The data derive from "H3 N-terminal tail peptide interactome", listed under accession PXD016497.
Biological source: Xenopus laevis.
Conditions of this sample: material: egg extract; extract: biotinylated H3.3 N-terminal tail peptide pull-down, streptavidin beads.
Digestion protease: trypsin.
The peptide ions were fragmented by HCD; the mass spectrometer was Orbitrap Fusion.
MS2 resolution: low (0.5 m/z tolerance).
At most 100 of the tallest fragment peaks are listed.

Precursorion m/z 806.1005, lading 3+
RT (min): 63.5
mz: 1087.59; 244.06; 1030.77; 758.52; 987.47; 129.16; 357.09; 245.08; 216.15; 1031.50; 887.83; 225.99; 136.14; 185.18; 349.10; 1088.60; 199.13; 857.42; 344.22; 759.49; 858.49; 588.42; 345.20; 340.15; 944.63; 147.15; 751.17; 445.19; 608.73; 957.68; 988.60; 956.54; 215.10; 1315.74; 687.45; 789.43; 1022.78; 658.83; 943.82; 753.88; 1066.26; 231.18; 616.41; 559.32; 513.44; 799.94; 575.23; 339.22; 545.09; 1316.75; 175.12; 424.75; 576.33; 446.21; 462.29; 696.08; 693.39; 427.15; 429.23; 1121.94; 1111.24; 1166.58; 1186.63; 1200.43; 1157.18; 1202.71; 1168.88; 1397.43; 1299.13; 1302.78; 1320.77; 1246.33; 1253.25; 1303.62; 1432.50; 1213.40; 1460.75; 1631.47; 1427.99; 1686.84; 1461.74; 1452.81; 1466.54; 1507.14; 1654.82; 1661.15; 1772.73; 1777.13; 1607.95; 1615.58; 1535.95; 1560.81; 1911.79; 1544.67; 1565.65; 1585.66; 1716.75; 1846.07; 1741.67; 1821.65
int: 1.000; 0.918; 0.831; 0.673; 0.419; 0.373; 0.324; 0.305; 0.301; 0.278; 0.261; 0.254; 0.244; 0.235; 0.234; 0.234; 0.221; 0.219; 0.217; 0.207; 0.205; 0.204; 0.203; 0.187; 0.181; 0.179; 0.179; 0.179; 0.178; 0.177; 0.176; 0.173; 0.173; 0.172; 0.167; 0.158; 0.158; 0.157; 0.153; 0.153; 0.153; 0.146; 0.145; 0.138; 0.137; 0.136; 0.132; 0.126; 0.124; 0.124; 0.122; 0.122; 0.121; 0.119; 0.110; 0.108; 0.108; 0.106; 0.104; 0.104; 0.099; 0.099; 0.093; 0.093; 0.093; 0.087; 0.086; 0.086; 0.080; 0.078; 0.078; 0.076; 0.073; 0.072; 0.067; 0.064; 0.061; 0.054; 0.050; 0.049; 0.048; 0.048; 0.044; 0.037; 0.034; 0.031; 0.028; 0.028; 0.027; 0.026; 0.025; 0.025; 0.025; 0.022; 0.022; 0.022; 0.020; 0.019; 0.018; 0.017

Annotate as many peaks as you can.
y1	175.12
y5	588.42
y7	758.52
y8	857.42
y8++	429.23
y9	956.54
y10	1087.59
y11	1186.63
y12	1315.74
y14++	751.17
y17	1772.73
y19++	987.47
y20++	1030.77
y20+++	687.45
b2	244.06
b3	357.09
b14	1460.75
b22++	1121.94
b2-H2O	225.99
b3-H2O	339.22
b3-NH3	340.15
b4-NH3	427.15
a2	216.15
y12++ or y19+++	658.83
y18++ or b19++	943.82
y7 iso1	759.49
y10 iso1	1088.60
y12 iso1	1316.75
b14 iso1	1461.74

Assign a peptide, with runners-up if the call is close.
NEISSLSNAGKEVMVVGIGDKLR
Estimated probability: 0.99